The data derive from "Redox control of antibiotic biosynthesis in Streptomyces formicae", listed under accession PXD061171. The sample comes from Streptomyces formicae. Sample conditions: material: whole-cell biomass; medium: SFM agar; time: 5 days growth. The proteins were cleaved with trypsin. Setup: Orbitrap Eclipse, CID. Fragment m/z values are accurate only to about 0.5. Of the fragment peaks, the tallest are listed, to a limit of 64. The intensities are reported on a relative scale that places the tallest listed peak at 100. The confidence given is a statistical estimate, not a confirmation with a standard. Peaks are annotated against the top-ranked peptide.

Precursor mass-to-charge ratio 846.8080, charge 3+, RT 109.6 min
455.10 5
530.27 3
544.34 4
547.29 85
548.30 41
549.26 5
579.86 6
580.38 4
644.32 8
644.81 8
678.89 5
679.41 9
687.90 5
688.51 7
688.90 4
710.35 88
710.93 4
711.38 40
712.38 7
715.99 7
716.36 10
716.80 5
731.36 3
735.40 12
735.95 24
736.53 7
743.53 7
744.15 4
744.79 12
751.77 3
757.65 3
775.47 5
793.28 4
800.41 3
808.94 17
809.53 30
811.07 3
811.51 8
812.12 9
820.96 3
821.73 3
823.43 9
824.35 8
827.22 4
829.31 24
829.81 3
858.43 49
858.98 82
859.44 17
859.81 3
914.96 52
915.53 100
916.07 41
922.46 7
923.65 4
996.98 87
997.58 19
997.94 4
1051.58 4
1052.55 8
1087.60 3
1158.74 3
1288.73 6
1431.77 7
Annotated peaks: y4-NH3 530.27 | y4 547.29 | y4 M+1 548.30 | b3 or b10++ 644.32 | b11++ 687.90 | y5 710.35 | b12-H2O++ 735.40 | b4 743.53 | b12++ 744.79 | b13++ 808.94 | y6 823.43 | b14++ 858.98 | b15++ 915.53 | y7 922.46 | y7 M+1 923.65 | b16++ 996.98 | y8 1051.58 | b8 1087.60 | b9 1158.74
Peptide candidates:
1) [TMTpro]-ILIVTGDAAESLEVLYPFQR	high
Error: -1.7 ppm | Explained intensity: 54% | Bond coverage: 9 of 19 | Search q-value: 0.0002 | Precursor neutral mass: 2537.402 Da | Order not shown by the fragments: I1-V4, T5-A8, E10-S11, P17-R20